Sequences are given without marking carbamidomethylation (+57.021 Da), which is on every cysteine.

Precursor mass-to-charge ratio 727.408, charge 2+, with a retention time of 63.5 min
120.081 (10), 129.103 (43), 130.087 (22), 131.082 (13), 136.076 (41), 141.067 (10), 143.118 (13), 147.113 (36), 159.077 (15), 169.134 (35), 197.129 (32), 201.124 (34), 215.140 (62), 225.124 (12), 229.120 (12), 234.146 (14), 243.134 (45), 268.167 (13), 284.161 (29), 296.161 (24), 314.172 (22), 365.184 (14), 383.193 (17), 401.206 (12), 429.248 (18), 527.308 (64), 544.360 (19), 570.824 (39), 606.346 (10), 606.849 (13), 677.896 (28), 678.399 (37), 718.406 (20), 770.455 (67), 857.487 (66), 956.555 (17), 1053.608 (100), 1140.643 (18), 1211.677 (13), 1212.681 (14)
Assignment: ELASPVSPELRQK (very strong, 99%)
Mods: none | Molecular formula: C63H108N18O21 | Explained intensity: 81% | Backbone bonds with an ion: 8 of 12 | Protein match: E3 ubiquitin-protein ligase UBR4 (UBR4, Q5T4S7) | Protein's organism: Homo sapiens | Order taken from the database: E1-L2, P8-E9, L10-Q12
Labelled peaks:
120.081 10 ?
129.103 43 y1-H2O
130.087 22 y1-NH3
131.082 13 internal-AS-CO
136.076 41 ?
141.067 10 internal-AS-H2O
143.118 13 ?
147.113 36 y1
159.077 15 internal-AS
169.134 35 internal-PV-CO
197.129 32 internal-PV
201.124 34 ?
215.140 62 a2
225.124 12 b2-H2O
229.120 12 ?
234.146 14 ?
243.134 45 b2
268.167 13 ?
284.161 29 internal-SPV
296.161 24 b3-H2O
314.172 22 b3
365.184 14 ?
383.193 17 b4-H2O
401.206 12 b4
429.248 18 y7^2
527.308 64 y9^2
544.360 19 y4
570.824 39 y10^2
606.346 10 y11^2
606.849 13 y11^2 isotope
677.896 28 ?
678.399 37 ?
718.406 20 precursor-H2O^2
770.455 67 y6
857.487 66 y7
956.555 17 y8
1053.608 100 y9
1140.643 18 y10
1211.677 13 y11
1212.681 14 y11 isotope

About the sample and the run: The origin of the sample is Homo sapiens. Recorded for this sample: method: Q Exactive, LC-MS/MS. enzyme=trypsin. Ion dissociation was performed by HCD.